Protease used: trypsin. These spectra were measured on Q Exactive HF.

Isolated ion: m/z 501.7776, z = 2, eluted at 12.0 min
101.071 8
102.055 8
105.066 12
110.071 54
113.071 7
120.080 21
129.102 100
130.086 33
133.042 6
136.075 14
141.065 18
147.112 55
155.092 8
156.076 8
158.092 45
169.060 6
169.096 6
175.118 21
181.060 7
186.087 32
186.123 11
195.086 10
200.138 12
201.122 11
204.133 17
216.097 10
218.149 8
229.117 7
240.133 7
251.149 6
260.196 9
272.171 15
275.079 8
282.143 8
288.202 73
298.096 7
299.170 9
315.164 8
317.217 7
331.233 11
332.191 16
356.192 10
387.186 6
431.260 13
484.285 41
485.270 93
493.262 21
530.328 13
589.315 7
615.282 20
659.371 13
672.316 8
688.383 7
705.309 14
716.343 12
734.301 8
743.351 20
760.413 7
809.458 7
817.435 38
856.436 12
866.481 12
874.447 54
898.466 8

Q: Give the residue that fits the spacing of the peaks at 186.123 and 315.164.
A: The two peaks differ by 129.041; this matches glutamate (E), residue mass 129.043.

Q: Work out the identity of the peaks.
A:
immonium E	102.06
y1-H2O	129.10
y1-NH3	130.09
y1	147.11
b2-NH3	169.10
b2	186.12
y2	260.20
b3	315.16
y3	331.23
parent-NH3 2+	493.26
y5	589.32
b6	672.32
y6	688.38
b7	743.35
b8	856.44
y8	874.45

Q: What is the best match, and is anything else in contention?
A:
1. KGEVEEALK - 99%

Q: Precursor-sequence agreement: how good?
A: Calculation gives m/z 501.7769, hence an error of +1.3 ppm.

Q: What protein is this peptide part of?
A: Protein HTATIP2 (LOC116294706, A0A6P8HP99, Actinia tenebrosa), residues 160 to 168.

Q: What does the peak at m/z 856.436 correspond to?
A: Ion: b8. m/z: 856.436. Corresponds to the first 8 residues (KGEVEEAL), charge 1+.